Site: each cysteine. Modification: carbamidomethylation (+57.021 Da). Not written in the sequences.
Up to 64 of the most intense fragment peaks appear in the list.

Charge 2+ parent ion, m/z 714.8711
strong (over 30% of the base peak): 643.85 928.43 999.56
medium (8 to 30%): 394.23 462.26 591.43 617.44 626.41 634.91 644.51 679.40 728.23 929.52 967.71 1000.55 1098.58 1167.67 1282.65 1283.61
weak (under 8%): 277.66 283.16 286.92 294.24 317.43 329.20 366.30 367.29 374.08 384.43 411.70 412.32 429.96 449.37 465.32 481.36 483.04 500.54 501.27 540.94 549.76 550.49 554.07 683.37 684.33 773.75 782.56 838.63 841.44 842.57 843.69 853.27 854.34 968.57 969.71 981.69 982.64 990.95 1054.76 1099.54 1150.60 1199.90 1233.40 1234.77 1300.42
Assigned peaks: {"462.26": "y4", "591.43": "y5", "728.23": "y6", "841.44": "y7", "928.43": "y8", "999.56": "y9", "1098.58": "y10", "549.76": "y10²⁺", "643.85": "y12²⁺", "679.40": "y13²⁺", "501.27": "b6", "838.63": "b9", "967.71": "b10", "1167.67": "b12", "1282.65": "b13", "634.91": "y12-H2O²⁺", "683.37": "b8-H2O", "842.57": "y7+i", "929.52": "y8+i", "968.57": "b10+i", "1000.55": "y9+i", "1099.54": "y10+i", "1283.61": "b13+i"}
Suggested sequence: AASTVASIHESIDK (confidence 99%)
Mods: none; Theoretical neutral mass: 1427.7256 Da; Mass error: +1.4 ppm; Bonds covered: 11 of 13; Neutral mass: 1427.728 Da; Order not shown by the fragments: S3-T4, S11-I12

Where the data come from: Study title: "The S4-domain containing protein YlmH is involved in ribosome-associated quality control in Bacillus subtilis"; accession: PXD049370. This one is from Bacillus subtilis subsp. subtilis str. 168. The peptides result from digestion with trypsin. Instrument for these spectra: Q Exactive Plus. MS2 resolution: low (0.5 m/z tolerance).